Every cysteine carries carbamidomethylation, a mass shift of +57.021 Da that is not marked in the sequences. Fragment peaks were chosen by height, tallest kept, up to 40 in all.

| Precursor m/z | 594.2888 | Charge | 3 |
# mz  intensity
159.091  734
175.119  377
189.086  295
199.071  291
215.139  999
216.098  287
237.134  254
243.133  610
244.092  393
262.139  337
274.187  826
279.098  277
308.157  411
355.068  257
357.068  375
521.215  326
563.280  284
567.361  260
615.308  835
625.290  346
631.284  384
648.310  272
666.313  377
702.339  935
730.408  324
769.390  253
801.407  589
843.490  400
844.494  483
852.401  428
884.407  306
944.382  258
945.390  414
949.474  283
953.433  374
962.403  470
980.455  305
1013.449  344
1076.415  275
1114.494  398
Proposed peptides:
1. EALHGSAWQVSPEDVR (fairly high, 90%)
Mods: none; Explained intensity: 38%; Bonds covered: 7 of 15; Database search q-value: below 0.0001; Precursor neutral mass: 1779.845 Da; Order not fixed by the main ion series: E1-A7, P12-D14
Fragment assignments:
imm(W)	159.09
y1	175.12
int GSA	216.10
y2	274.19
y5²⁺	308.16
y5	615.31
b7-H2O	648.31
b7	666.31
y6	702.34
y7	801.41
b8	852.40
b9	980.46

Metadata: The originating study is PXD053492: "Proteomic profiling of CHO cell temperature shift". The biological material was derived from Cricetulus griseus. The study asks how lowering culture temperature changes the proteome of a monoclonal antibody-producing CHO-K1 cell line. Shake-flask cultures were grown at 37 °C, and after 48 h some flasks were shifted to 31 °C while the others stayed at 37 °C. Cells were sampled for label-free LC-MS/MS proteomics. The sample: strain: CHO-K1 (monoclonal antibody producing); material: cells; medium: SFM-II; treatment: 37 °C (no shift). The protease here was trypsin. Fragment spectra were generated by HCD and measured on Orbitrap Eclipse.